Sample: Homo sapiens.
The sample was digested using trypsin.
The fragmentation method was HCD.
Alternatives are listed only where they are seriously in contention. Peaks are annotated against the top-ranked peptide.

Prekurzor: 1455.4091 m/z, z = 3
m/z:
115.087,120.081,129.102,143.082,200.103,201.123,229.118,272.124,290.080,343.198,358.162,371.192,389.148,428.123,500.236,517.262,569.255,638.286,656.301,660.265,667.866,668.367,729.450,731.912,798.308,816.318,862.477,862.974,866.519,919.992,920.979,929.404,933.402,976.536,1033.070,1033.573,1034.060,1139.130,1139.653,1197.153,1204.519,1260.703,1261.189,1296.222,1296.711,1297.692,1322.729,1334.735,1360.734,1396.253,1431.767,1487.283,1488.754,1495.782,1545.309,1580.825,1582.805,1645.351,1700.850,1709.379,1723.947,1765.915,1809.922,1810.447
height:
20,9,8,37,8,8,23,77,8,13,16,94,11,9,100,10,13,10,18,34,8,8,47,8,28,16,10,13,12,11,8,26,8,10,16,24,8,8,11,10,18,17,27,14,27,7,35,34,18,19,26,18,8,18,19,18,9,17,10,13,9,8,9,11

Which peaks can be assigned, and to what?
729.450 → y7
866.519 → y8
1334.735 → y12
667.866 → y12++
731.912 → y13++
1723.947 → y15
862.477 → y15++
919.992 → y16++
976.536 → y17++
1033.070 → y18++
1139.130 → y20++
1260.703 → y23++
1296.222 → y24++
1360.734 → y25++
1396.253 → y26++
1431.767 → y27++
1495.782 → y28++
1545.309 → y29++
1580.825 → y30++
1645.351 → y31++
1709.379 → y32++
1765.915 → y33++
143.082 → b1
272.124 → b2
371.192 → b3
500.236 → b4
660.265 → b5
1204.519 → b10
129.102 → y1-H2O
1487.283 → y28-NH3++
816.318 → b7-H2O
929.404 → b8-H2O
115.087 → a1
343.198 → a3
200.103 → QA internal
201.123 → SL internal
229.118 → EV internal
290.080 → EC(cam) internal
358.162 → EVE internal
389.148 → VEC(cam) internal
120.081 → imm. F
668.367 → y12++ 13C
862.974 → y15++ 13C
1033.573 → y18++ 13C

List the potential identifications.
- (carb)-VEVEC(cam)SSLQEAVQAAEAGADLVLLDNFKPEELHPTATVLK 99%

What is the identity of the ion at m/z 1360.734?
The ion y25++ gives the peak at m/z 1360.734; it corresponds to the last 25 residues (EAGADLVLLDNFKPEELHPTATVLK), charge 2+.

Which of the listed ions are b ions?
b1, b2, b3, b4, b5 and b10.